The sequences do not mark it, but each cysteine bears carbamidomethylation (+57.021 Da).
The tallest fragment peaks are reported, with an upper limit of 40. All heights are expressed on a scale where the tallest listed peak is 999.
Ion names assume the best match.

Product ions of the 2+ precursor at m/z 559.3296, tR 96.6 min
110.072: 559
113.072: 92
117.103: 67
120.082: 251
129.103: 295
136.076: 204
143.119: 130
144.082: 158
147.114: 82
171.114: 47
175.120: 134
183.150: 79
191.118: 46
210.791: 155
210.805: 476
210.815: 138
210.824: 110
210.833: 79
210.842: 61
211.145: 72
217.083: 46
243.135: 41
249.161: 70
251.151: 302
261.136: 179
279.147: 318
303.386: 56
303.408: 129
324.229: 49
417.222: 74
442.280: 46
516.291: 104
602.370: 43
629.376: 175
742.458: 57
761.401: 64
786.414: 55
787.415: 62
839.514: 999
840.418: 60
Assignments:
175.120  y1 +R
417.222  y4 +GNA
516.291  y5 +V
629.376  y6 +I
742.458  y7 +L
839.514  y8 +P
279.147  b2 +[Formyl]-LH
602.370  b5 +PLI
261.136  b2-H2O
251.151  a2
183.150  internal PL-CO
211.145  internal PL
324.229  internal PLI
110.072  immonium H
Proposed peptides: {"[Formyl]-LHPLIVGNAR": "85%"}
Modified residues: formylation on the N-terminus | Elemental formula: C50H84N16O13 | Precursor error: +3.8 ppm | Intensity explained: 51% | Bond coverage: 6 of 9 | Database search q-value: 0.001 | Observed mass: 1116.645 Da | Residues the ladder does not order: L1-H2, G7-A9

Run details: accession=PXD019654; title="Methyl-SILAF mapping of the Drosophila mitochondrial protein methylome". Sample source (organism): Drosophila melanogaster. Digestion enzyme: trypsin. Fragmentation: HCD.